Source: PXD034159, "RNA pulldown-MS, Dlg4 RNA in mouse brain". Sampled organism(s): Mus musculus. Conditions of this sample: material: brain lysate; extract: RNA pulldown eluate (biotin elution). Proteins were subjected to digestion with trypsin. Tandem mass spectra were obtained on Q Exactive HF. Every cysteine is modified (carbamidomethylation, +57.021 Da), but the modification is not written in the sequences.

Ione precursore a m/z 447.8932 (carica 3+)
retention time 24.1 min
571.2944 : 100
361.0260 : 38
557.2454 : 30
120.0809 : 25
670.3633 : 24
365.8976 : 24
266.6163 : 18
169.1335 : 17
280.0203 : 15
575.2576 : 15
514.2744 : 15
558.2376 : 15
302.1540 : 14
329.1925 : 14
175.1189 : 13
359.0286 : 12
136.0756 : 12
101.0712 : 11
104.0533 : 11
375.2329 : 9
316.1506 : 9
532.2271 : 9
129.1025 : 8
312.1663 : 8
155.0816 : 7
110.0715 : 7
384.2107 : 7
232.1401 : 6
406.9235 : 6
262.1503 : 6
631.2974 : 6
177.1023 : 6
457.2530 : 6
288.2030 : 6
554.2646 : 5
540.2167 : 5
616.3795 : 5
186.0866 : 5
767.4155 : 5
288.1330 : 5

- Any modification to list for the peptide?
  Modifications to report: none.

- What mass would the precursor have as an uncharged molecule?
  1340.658 Da, calculated as (m/z − 1.00728) × 3.

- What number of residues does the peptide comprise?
  It has 15 residues.

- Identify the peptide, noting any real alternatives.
  FGQGGAGPVGGQGPR (confidence 0.99)

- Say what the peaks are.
    571.2944 y_6+
  557.2454 b_7-H2O+
  120.0809 Imm-F
  670.3633 y_7+
  575.2576 b_7+
  514.2744 y_5+
  329.1925 y_3+
  175.1189 y_1+
  101.0712 Imm-Q
  312.1663 y_3-NH3+
  155.0816 GP internal
  384.2107 y_8++
  177.1023 a_2+
  457.2530 y_4+
  554.2646 y_6-NH3+
  186.0866 GQ internal
  767.4155 y_8+

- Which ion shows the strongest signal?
  The ion at m/z 571.2944 is y_6+, corresponding to the last 6 residues (GGQGPR), charge 1+.

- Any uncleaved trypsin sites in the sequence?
  No missed cleavages.

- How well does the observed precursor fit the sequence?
  Computed m/z 447.8935, giving -0.6 ppm error.